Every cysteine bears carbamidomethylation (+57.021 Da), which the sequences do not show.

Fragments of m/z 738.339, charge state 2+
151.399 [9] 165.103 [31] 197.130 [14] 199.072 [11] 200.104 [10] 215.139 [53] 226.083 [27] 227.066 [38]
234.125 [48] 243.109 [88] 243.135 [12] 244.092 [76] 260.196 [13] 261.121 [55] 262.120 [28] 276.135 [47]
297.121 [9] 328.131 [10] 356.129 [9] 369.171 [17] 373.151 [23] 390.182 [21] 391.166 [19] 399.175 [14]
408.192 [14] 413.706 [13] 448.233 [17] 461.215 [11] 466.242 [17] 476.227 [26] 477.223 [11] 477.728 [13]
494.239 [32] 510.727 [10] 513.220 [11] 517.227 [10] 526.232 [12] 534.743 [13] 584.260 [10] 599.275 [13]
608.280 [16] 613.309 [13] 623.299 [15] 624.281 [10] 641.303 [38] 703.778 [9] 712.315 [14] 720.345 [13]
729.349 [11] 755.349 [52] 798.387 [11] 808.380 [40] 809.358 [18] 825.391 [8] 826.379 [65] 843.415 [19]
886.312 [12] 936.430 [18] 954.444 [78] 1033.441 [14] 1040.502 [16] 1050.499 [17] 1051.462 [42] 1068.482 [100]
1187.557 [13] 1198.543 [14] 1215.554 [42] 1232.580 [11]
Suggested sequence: EINHFNAQNFQN [firm, 99%]
Mods: none; Cleavages seen: 8 of 11; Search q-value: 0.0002; Neutral mass: 1474.663 Da; Peptide ends: one end was not made by the enzyme; Stretches of unproven order: E1-I2, N3-H4, Q11-N12
Matched peaks:
261.121  y2
408.192  y3
243.135  b2
494.239  b4
641.303  b5
755.349  b6
826.379  b7
954.444  b8
477.728  b8^2
1068.482  b9
534.743  b9^2
1215.554  b10
608.280  b10^2
243.109  y2-H2O
244.092  y2-NH3
391.166  y3-NH3
476.227  b4-H2O
623.299  b5-H2O
624.281  b5-NH3
369.171  b6-H2O^2
808.380  b7-H2O
809.358  b7-NH3
936.430  b8-H2O
1051.462  b9-NH3
526.232  b9-NH3^2
1198.543  b10-NH3
599.275  b10-H2O^2
215.139  a2
466.242  a4
613.309  a5
798.387  a7
1187.557  a10
200.104  internal AQ
234.125  internal FN-CO
262.120  internal FN
276.135  internal FQ
461.215  internal FNAQ
513.220  internal NHFN

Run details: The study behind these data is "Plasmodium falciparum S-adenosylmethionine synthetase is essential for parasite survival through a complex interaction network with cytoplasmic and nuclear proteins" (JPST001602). Experimental condition: organism: Plasmodium falciparum; strain: NF54; extract: streptavidin pull-down of biotinylated proteins; method: nanoLC-MS/MS Orbitrap Exploris 480 DDA positive mode. Digest: trypsin. Fragment ions were generated by HCD.